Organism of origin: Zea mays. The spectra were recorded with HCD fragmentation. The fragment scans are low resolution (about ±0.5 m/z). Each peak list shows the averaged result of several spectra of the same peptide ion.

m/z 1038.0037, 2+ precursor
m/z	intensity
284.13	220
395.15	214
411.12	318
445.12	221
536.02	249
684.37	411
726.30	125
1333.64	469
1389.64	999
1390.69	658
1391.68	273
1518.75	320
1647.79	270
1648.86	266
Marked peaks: 684.37 y6, 1389.64 y12, 1518.75 y13 +E, 1647.79 y14 +E, 1391.68 b13, 726.30 b8-NH3, 1390.69 y12 M+1, 1648.86 y14 M+1
Proposed peptide: LGASVEEGPDYC(cam)IITPPEK [toss-up, 60%]